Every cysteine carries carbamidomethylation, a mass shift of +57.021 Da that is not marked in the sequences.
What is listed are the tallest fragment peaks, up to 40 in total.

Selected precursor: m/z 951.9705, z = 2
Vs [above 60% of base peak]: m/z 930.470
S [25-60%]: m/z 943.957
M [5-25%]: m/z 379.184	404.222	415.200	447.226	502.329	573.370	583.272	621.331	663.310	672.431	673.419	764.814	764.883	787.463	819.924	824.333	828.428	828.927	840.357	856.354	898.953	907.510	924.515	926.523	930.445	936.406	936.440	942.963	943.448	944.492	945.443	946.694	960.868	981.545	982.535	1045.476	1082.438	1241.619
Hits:
#1 [+43.0058]-GFKATDCVGHDVATLLR (prob. 0.45)
#2 GFK[+43.0058]ATDCVGHDVATLLR (prob. 0.30)
Observed mass: 1901.926 Da
Fragment matches, taking the likeliest candidate:
- b4, 447.226
- y4, 502.329
- y5, 573.370
- b6, 663.310
- y6, 672.431
- y7, 787.463
- y15-NH3 2+, 819.924
- y15 2+, 828.428
- y15 2+ iso1, 828.927
- y8-NH3, 907.510
- y8, 924.515
- prec-H2O 2+, 942.963
- prec-NH3 2+, 943.448
- y9, 981.545

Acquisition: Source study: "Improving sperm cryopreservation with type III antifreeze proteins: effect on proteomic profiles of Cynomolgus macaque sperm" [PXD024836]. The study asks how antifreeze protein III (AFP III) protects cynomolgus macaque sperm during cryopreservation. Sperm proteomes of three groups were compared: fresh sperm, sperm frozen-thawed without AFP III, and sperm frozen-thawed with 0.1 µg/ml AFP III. Conditions of this sample: organism: Macaca fascicularis; material: sperm. Proteins were proteolysed with trypsin. Which instrument? timsTOF Pro.